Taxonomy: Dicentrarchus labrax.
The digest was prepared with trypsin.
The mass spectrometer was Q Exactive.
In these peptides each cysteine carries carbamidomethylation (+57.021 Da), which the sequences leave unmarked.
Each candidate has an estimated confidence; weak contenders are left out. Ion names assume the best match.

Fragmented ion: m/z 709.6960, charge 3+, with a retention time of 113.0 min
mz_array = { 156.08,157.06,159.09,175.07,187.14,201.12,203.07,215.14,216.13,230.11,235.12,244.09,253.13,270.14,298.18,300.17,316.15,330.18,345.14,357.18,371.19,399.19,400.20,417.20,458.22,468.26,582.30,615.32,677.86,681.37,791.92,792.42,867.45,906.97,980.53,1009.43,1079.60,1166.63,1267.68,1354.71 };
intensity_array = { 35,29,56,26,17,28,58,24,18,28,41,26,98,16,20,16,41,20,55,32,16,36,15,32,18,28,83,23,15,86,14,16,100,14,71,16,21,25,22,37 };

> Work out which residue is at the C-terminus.
Histidine, H.

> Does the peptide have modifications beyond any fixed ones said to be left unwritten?
No, there is none to report.

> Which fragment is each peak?
156.08 y1
159.09 immonium W
175.07 a2
187.14 int. LT-CO
201.12 int. IS
203.07 b2
215.14 int. LT
216.13 int. SK
230.11 int. TQ
235.12 y2-H2O
244.09 int. QD
253.13 y2
300.17 int. LW
316.15 b3
330.18 int. NSK
345.14 int. TQD
357.18 int. QDI
399.19 b4-H2O
400.20 int. WVN
417.20 b4
458.22 int. DLTQ
468.26 y4
582.30 y5
677.86 y12++
681.37 y6
791.92 y14++
792.42 y14++ iso1
867.45 y7
980.53 y8
1079.60 y9
1166.63 y10
1267.68 y11
1354.71 y12

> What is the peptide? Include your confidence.
SDLTQDISTSVLWVNSKPH 99%